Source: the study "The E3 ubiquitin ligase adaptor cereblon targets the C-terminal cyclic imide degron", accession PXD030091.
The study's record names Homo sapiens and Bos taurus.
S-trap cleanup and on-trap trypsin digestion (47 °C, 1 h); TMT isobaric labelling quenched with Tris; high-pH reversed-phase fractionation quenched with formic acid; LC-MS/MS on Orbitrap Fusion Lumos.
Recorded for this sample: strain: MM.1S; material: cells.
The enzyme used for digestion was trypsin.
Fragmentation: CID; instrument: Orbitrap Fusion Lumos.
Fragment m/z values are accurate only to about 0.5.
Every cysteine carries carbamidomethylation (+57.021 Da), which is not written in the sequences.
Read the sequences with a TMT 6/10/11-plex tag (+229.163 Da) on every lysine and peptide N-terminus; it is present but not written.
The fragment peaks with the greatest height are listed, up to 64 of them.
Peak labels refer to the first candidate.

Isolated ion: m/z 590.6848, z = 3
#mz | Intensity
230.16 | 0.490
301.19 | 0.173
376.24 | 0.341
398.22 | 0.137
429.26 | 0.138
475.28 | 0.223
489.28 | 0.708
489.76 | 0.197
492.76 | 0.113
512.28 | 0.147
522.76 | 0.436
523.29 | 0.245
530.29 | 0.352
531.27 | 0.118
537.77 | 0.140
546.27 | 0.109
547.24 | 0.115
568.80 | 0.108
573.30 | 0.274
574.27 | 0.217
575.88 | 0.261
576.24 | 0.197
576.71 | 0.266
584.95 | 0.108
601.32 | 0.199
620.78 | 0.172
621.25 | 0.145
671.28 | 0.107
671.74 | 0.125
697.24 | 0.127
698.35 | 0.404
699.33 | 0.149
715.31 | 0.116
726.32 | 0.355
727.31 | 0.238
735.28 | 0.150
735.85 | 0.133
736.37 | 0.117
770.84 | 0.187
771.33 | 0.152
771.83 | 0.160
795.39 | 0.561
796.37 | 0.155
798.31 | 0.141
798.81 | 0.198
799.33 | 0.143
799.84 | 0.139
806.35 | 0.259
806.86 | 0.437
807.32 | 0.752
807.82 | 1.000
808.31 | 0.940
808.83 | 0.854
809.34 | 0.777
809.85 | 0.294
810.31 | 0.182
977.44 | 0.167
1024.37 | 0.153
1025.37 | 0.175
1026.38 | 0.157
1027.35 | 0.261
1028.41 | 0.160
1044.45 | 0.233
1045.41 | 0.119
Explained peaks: 1044.45 (y8), 522.76 (y8++), 620.78 (y10++), 671.28 (y11++), 735.28 (y12++), 301.19 (b1), 429.26 (b2), 530.29 (b3), 726.32 (b5), 798.31 (b12++), 512.28 (b3-H2O), 531.27 (b3 isotope), 1045.41 (y8 isotope)
Candidate: AQTPVPGKGPFGR
Estimated probability: 0.90
Modifications: only the fixed ones
Molecular formula: C75[13C]8H134N20[15N]2O20
Theoretical neutral mass: 1769.0354 Da
Intensity explained: 16%
Bonds covered: 5 of 12
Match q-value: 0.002
Protein match: Rho guanine nucleotide exchange factor 2 (ARHGEF2, Q92974)
Neutral mass: 1769.033 Da
Order taken from the database: P4-V5, P6-G12